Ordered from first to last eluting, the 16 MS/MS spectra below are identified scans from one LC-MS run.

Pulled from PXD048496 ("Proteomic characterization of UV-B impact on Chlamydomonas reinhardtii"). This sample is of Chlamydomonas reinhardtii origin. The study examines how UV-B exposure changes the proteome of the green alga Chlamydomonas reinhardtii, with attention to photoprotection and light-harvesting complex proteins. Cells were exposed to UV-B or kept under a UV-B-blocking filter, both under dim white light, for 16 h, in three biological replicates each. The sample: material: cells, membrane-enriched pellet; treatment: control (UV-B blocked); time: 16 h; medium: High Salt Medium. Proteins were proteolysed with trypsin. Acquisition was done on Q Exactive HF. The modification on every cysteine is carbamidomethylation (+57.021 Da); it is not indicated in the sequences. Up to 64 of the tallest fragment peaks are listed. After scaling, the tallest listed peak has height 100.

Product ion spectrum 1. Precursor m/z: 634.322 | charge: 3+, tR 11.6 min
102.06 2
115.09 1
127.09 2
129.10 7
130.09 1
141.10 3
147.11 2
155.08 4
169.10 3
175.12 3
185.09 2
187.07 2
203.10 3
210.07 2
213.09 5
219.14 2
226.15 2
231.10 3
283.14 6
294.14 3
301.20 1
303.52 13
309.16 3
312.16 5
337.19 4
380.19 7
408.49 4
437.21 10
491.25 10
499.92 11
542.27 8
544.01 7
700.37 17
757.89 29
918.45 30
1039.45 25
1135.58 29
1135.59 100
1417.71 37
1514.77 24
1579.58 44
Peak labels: 147.11 y1, 491.25 y10++, 1135.59 y12, 1417.71 y15, 1514.77 y16, 757.89 y16++, 231.10 b2, 129.10 y1-H2O, 130.09 y1-NH3, 700.37 y15-H2O++, 213.09 b2-H2O, 312.16 b3-H2O, 102.06 a1, 203.10 a2, 127.09 internal GP-CO, 155.08 internal GP, 283.14 internal PGQ, 309.16 internal GPPG, 380.19 internal PPGQ, 437.21 internal PGQPG
Best hit: ETVGPPGQPGPGTHTAAQAK
Match confidence: 0.90
Intensity explained: 58%; Order taken from the database: E1-T2, V3-G4, P6-Q8, P9-G10, P11-A19

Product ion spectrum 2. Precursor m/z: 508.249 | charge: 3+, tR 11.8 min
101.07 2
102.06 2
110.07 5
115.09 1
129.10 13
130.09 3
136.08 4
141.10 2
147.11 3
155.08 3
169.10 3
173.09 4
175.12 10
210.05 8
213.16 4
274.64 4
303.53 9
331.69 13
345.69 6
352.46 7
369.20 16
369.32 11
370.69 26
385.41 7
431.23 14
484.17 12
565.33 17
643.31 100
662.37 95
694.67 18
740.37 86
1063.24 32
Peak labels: 175.12 y1, 369.20 y3, 565.33 y5, 662.37 y6, 331.69 y6++, 213.16 b2, 101.07 immonium Q, 102.06 immonium E, 110.07 immonium H
Best hit: IVEQEDM[Oxidation]PPVGHR
Match confidence: 0.90
Intensity explained: 30%; Order taken from the database: I1-V2, E3-M7, P9-V10, G11-H12

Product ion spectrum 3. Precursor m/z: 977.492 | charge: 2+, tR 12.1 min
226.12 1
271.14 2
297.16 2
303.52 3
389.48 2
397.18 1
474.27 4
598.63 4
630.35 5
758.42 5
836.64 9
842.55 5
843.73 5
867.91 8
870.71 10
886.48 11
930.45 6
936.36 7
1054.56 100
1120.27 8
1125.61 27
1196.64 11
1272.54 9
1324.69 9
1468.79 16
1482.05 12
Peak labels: 474.27 y6, 630.35 y8, 758.42 y10, 886.48 y12, 1054.56 y14, 1125.61 y15, 1196.64 y16, 1324.69 y18, 271.14 b4, 226.12 internal PAG, 297.16 internal APAG
Best hit: AAGAAGSSGGAAAPAGAGAGVGAAGAK
Match confidence: 0.90
Intensity explained: 63%; Order taken from the database: A1-A4, A5-G9, G10-A11, P14-A15, G16-A17, G18-A19, G20-V21, G22-K27

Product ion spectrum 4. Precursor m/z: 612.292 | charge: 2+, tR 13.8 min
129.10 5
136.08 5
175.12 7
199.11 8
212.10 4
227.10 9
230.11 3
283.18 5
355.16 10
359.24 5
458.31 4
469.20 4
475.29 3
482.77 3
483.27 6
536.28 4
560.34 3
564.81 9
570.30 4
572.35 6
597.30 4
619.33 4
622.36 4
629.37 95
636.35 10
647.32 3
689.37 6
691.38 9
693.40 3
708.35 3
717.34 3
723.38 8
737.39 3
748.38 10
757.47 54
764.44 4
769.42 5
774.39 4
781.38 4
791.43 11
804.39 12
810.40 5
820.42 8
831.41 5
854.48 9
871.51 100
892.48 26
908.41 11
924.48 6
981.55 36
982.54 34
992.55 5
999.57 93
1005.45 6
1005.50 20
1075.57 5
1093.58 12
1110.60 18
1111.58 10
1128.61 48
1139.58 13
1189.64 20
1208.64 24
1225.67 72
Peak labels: 560.34 y5, 691.38 y6, 820.42 y7, 1005.50 y9, 129.10 y1-H2O, 212.10 b3-CH4SO, 469.20 b5-CH4SO
Best hit: AM[Oxidation]GQEMINSVK
Match confidence: 0.90
Intensity explained: 6%; Order taken from the database: A1-M2, G3-Q4, I7-K11

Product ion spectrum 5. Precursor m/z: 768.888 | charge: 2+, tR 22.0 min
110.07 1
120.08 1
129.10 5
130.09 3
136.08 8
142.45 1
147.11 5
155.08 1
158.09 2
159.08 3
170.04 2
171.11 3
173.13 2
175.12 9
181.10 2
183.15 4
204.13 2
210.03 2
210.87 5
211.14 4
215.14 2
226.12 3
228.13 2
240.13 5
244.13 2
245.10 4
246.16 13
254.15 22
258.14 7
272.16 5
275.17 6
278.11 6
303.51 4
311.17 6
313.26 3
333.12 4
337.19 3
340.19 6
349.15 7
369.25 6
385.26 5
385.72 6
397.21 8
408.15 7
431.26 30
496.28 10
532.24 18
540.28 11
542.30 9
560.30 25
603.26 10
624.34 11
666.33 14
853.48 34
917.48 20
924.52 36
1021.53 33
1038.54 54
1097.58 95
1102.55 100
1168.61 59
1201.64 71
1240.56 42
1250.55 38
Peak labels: 147.11 y1, 275.17 y2, 431.26 y4, 560.30 y5, 385.72 y7++, 917.48 y8, 1102.55 y10, 159.08 b2, 272.16 b3, 129.10 y1-H2O, 130.09 y1-NH3, 258.14 y2-NH3, 542.30 y5-H2O, 853.48 y8-CH4SO, 924.52 y9-CH4SO, 254.15 b3-H2O, 532.24 b5-NH3, 333.12 internal NAM[Oxidation], 340.19 internal PIE, 349.15 internal YNA, 397.21 internal PIEG, 496.28 internal PIEGV, 136.08 immonium Y
Best hit: ASIYNAM[Oxidation]PIEGVQK
Match confidence: 0.99
Intensity explained: 41%; Order taken from the database: A1-S2, N5-A6, P8-I9, G11-V12

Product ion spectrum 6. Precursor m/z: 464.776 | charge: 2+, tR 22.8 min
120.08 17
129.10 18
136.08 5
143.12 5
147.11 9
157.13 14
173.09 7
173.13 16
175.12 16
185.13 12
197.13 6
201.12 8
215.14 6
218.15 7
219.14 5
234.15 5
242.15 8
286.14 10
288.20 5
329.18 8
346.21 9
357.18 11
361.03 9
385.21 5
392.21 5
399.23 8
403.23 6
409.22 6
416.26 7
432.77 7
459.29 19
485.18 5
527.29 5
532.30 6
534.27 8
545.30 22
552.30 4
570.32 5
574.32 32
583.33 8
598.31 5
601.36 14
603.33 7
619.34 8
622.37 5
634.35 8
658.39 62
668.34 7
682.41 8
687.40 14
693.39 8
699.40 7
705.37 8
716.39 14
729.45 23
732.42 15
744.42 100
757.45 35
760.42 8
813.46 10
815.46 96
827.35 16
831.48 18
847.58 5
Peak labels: 147.11 y1, 218.15 y2, 346.21 y3, 459.29 y4, 574.32 y5, 687.40 y6, 744.42 y7, 815.46 y8, 185.13 b2, 242.15 b3, 129.10 y1-H2O, 201.12 y2-NH3, 329.18 y3-NH3, 399.23 y8-H2O++, 693.39 b7-H2O, 157.13 a2, 286.14 internal GID, 357.18 internal DLQ
Best hit: IAGIDLQAK
Match confidence: 0.99
Intensity explained: 45%; Order taken from the database: none

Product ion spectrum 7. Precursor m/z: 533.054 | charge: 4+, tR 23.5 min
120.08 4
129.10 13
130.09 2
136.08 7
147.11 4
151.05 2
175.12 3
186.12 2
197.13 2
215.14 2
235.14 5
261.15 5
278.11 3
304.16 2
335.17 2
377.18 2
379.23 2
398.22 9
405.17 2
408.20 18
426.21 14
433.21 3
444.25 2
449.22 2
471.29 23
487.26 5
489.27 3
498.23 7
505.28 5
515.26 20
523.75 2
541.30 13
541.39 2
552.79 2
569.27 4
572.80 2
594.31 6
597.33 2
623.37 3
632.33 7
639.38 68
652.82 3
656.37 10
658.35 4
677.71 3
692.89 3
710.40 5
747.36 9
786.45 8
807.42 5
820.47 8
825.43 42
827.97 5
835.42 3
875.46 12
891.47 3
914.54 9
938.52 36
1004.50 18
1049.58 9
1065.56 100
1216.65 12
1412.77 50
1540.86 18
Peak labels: 175.12 y1, 304.16 y2, 632.33 y5, 747.36 y6, 875.46 y7, 1004.50 y8, 1216.65 y10, 658.35 y11++, 1412.77 y12, 1540.86 y13, 377.18 b3, 235.14 a2, 710.40 prec+++, 136.08 immonium Y
Best hit: VYNVLKPVLVEKDKAEER
Match confidence: 0.99
Intensity explained: 23%; Order taken from the database: V1-N3, V4-L5, L9-V10, K14-E16

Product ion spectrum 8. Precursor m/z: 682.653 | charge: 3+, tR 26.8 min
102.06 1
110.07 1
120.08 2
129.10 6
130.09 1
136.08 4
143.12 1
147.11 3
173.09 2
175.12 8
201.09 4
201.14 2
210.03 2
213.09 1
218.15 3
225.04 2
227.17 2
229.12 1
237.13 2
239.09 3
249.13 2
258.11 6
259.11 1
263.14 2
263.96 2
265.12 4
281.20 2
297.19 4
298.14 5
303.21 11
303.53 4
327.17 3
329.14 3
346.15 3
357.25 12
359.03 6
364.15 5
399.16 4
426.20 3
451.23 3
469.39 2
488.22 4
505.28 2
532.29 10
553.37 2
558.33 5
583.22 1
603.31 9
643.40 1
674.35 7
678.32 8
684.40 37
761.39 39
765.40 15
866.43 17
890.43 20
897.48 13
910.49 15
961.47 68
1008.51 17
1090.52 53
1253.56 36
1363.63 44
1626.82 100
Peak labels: 175.12 y1, 303.21 y2, 532.29 y5, 603.31 y6, 674.35 y7, 761.39 y8, 890.43 y9, 961.47 y10, 1090.52 y11, 1253.56 y12, 298.14 b3-H2O, 173.09 internal AT, 201.09 internal EA, 237.13 internal TY-CO, 265.12 internal TY, 364.15 internal SEF, 102.06 immonium E, 120.08 immonium F, 136.08 immonium Y
Best hit: VSEFASATYEAESAAGGDKR
Match confidence: 0.99
Intensity explained: 44%; Order taken from the database: V1-T8, G16-D18

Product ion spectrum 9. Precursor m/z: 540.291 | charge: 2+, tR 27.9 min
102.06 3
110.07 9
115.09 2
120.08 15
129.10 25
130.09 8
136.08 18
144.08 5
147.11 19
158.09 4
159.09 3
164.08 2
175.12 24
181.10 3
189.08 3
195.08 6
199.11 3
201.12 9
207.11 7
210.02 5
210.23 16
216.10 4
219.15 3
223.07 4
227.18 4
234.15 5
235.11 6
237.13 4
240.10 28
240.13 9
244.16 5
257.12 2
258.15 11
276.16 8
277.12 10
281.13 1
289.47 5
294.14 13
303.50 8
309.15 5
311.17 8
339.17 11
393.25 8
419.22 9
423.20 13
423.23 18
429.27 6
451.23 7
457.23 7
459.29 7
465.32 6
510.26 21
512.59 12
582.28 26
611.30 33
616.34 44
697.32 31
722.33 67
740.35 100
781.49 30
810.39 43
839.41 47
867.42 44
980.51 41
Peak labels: 147.11 y1, 234.15 y2, 419.22 y4, 582.28 y5, 697.32 y6, 980.51 y9, 130.09 y1-NH3, 129.10 a2, 136.08 immonium Y
Best hit: VGLLDYGQSK
Match confidence: 0.99
Intensity explained: 19%; Order taken from the database: G2-L4, G7-Q8

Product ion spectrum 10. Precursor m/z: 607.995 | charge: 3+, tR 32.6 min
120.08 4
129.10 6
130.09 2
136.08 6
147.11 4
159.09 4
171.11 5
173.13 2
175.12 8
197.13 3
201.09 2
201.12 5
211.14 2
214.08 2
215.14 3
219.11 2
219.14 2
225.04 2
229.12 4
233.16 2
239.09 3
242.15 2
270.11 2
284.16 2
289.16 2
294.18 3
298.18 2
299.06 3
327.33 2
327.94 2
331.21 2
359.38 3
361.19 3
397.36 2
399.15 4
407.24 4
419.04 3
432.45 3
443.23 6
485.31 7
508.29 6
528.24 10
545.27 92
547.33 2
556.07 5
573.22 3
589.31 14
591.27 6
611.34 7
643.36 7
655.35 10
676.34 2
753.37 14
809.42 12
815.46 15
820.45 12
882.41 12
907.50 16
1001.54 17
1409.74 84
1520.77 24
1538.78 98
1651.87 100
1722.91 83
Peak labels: 175.12 y1, 815.46 y7, 611.34 y10++, 1409.74 y12, 1538.78 y13, 1651.87 y14, 1722.91 y15, 171.11 b2, 1520.77 y13-H2O, 173.13 internal SL-CO, 197.13 internal IT-H2O, 201.12 internal SL, 211.14 internal PI, 215.14 internal IT, 136.08 immonium Y
Best hit: VALETSSYRPITSLER
Match confidence: 0.90
Intensity explained: 57%; Order taken from the database: T5-S6, S7-R9, P10-E15

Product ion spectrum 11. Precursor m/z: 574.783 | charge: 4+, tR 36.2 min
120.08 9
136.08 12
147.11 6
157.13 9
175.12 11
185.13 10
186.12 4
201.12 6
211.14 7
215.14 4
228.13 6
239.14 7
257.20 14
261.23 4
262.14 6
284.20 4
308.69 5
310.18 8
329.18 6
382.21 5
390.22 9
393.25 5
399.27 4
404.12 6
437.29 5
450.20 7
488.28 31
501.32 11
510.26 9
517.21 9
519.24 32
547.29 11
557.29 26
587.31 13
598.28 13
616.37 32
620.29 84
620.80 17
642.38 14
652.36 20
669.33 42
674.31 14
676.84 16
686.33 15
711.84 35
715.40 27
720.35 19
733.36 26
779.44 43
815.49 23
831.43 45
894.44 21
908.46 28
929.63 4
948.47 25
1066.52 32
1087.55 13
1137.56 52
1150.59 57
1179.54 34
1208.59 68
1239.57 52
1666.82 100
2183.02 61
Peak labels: 175.12 y1, 488.28 y4, 616.37 y5, 308.69 y5++, 779.44 y6, 390.22 y6++, 1239.57 y10, 620.29 y10++, 676.84 y11++, 1666.82 y14, 2183.02 y18, 517.21 b4, 510.26 y8-H2O++, 329.18 internal KEA, 404.12 internal CQD, 136.08 immonium Y
Best hit: LCQDLGKELSDEEYKEALR
Match confidence: 0.99
Intensity explained: 36%; Order taken from the database: C2-D4, G6-E8, S10-E13, E16-L18

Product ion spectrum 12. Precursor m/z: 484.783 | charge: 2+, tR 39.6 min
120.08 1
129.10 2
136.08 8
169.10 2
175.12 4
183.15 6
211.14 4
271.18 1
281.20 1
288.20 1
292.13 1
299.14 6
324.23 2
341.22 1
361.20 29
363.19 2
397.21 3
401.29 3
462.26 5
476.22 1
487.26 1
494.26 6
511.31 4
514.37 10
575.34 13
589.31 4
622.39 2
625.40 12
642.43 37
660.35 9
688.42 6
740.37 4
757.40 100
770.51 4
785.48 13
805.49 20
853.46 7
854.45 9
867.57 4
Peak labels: 175.12 y1, 288.20 y2, 401.29 y3, 514.37 y4, 642.43 y5, 805.49 y6, 271.18 y2-NH3, 625.40 y5-NH3, 299.14 a2, 136.08 immonium Y
Best hit: YYQLLIR
Match confidence: 0.99
Intensity explained: 30%; Order taken from the database: none

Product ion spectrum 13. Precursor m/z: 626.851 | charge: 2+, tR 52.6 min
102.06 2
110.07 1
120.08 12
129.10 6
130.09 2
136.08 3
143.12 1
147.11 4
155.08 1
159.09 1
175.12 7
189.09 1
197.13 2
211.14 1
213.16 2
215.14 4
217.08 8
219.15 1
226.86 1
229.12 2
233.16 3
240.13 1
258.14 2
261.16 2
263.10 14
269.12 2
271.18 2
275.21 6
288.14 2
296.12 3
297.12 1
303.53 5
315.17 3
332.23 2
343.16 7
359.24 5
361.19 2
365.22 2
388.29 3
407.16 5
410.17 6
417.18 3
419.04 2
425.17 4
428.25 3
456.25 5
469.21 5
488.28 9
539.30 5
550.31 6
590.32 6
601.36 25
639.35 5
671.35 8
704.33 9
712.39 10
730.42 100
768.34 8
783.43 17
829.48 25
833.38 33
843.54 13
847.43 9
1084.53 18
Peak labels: 147.11 y1, 275.21 y2, 388.29 y3, 843.54 y8, 263.10 b2, 410.17 b3, 129.10 y1-H2O, 130.09 y1-NH3, 120.08 immonium F
Best hit: FDFLGGDIIKK
Match confidence: 0.90
Intensity explained: 14%; Order taken from the database: F1-D2, L4-I8

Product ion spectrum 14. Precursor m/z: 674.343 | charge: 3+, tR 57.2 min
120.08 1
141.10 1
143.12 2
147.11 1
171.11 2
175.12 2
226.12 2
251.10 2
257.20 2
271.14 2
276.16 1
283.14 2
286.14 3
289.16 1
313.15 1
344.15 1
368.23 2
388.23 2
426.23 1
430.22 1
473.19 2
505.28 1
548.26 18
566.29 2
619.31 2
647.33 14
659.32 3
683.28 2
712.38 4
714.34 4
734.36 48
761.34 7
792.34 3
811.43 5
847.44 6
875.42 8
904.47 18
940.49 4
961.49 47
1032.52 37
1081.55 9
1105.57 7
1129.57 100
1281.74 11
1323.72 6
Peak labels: 175.12 y1, 289.16 y2, 388.23 y3, 548.26 y4, 647.33 y5, 734.36 y6, 847.44 y7, 904.47 y8, 961.49 y9, 1032.52 y10, 1129.57 y11, 171.11 b2, 286.14 b3, 761.34 b8-H2O, 143.12 a2, 226.12 internal PAG, 251.10 internal YS, 283.14 internal PAGG
Best hit: GLDYSAATLPAGGLSVCVNR
Match confidence: 0.99
Intensity explained: 78%; Order taken from the database: G1-L2, Y4-L9

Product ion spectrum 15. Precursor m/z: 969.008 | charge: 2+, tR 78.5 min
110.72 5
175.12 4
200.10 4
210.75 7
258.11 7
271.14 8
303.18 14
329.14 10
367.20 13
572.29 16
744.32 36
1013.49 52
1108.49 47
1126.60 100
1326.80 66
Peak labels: 175.12 y1, 303.18 y2, 744.32 y7, 1013.49 y10, 1126.60 y11, 200.10 b2, 271.14 b3, 367.20 b4-NH3, 258.11 internal EQ, 329.14 internal AEQ
Best hit: AQALAEQVLGVLGGPDDQR
Match confidence: 0.90
Intensity explained: 64%; Order taken from the database: A1-Q2, L4-V8, G10-L12, G13-D17

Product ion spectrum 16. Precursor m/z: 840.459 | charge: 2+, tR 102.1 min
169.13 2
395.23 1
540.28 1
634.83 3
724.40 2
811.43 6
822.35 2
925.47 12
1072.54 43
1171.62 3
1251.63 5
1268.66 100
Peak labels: 540.28 y4, 724.40 y6, 811.43 y7, 925.47 y8, 1072.54 y9, 1171.62 y10, 1268.66 y11, 634.83 y11++, 1251.63 y11-NH3, 395.23 b4-NH3
Best hit: QVALPVFNSLATTYR
Match confidence: 0.99
Intensity explained: 98%; Order taken from the database: Q1-L4, L10-A11, T12-R15